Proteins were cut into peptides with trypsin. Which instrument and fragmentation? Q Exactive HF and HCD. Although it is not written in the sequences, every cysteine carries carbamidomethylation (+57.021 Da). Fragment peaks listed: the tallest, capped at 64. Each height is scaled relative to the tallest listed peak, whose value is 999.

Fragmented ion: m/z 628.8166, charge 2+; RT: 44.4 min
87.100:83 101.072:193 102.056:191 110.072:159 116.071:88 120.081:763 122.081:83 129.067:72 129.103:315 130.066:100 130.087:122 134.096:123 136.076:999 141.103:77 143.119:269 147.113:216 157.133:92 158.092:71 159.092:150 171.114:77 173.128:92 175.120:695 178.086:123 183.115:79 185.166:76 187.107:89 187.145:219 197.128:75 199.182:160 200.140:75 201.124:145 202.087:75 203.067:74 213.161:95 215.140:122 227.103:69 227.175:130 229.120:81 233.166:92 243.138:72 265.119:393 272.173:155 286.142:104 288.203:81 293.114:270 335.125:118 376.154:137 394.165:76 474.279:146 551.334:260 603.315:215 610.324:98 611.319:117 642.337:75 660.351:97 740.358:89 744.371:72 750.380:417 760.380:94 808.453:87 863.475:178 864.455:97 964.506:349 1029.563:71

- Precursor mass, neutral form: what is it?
  1255.619 Da, the result of (m/z minus 1.00728) times 2.

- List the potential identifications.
  YETLFQ[Deamidated]ALDR
Match probability: 0.95
Alternative assignments: n/a

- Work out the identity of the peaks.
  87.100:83[unassigned] 101.072:193[unassigned] 102.056:191[imm E] 110.072:159[unassigned] 116.071:88[unassigned] 120.081:763[imm F] 122.081:83[unassigned] 129.067:72[unassigned] 129.103:315[unassigned] 130.066:100[unassigned] 130.087:122[unassigned] 134.096:123[unassigned] 136.076:999[imm Y] 141.103:77[unassigned] 143.119:269[unassigned] 147.113:216[unassigned] 157.133:92[unassigned] 158.092:71[y1-NH3] 159.092:150[unassigned] 171.114:77[unassigned] 173.128:92[unassigned] 175.120:695[y1] 178.086:123[unassigned] 183.115:79[unassigned] 185.166:76[unassigned] 187.107:89[unassigned] 187.145:219[int. TL-CO] 197.128:75[int. TL-H2O] 199.182:160[unassigned] 200.140:75[unassigned] 201.124:145[int. LD-CO] 202.087:75[unassigned] 203.067:74[unassigned] 213.161:95[unassigned] 215.140:122[int. TL] 227.103:69[unassigned] 227.175:130[unassigned] 229.120:81[int. LD] 233.166:92[unassigned] 243.138:72[unassigned] 265.119:393[a2] 272.173:155[unassigned] 286.142:104[unassigned] 288.203:81[unassigned] 293.114:270[b2] 335.125:118[unassigned] 376.154:137[b3-H2O] 394.165:76[b3] 474.279:146[unassigned] 551.334:260[unassigned] 603.315:215[y5] 610.324:98[unassigned] 611.319:117[unassigned] 642.337:75[unassigned] 660.351:97[unassigned] 740.358:89[unassigned] 744.371:72[unassigned] 750.380:417[y6] 760.380:94[unassigned] 808.453:87[unassigned] 863.475:178[y7] 864.455:97[unassigned] 964.506:349[y8] 1029.563:71[unassigned]

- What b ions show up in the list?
  b2 and b3.